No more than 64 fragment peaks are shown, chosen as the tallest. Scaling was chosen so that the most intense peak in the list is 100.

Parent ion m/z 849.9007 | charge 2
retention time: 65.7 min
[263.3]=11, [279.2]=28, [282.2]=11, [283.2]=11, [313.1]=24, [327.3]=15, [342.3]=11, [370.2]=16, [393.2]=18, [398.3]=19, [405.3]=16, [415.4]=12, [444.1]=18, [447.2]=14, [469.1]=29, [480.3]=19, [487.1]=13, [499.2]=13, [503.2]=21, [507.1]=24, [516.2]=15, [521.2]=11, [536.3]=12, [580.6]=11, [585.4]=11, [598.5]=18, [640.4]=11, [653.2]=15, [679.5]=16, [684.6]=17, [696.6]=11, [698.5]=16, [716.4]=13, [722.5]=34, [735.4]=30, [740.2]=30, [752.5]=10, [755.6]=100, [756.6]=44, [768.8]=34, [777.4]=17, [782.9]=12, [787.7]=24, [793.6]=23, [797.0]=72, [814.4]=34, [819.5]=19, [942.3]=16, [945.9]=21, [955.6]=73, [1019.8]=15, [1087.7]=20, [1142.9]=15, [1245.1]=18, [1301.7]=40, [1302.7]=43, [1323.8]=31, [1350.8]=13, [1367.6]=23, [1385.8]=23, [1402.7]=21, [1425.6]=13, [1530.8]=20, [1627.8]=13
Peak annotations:
| m/z | ion |
|---|---|
| 279.2 | b3-H2O |
| 398.3 | b4 |
| 480.3 | y4 |
| 698.5 | y5 |
| 716.4 | a6 |
| 755.6 | y6 |
| 756.6 | y6 isotope |
| 814.4 | y13 2+ |
| 955.6 | y8 |
| 1301.7 | y10 |
| 1385.8 | y11-NH3 |
| 1402.7 | y11 |
| 1530.8 | y12 |
| 1627.8 | y13 |
First choice: APQTC[+57.0215]WVTGW[+31.9898]GYLK (prob. 0.90)
Molecular formula: C78H111N19O22S; Theoretical neutral mass: 1697.7872 Da; Mass error: -0.2 ppm; Bonds covered: 8 of 13; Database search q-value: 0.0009; Neutral mass: 1697.787 Da

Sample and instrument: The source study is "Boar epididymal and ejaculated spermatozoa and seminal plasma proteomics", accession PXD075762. Species: Sus scrofa domesticus. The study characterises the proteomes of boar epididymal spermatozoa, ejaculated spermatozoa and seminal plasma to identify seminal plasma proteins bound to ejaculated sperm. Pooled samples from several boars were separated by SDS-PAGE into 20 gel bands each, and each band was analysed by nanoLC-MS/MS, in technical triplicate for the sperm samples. Proteins were subjected to digestion with trypsin. Fragmentation by CID; spectra measured on LTQ Orbitrap Velos. Fragments were measured at unit resolution, so match them within 0.5 m/z.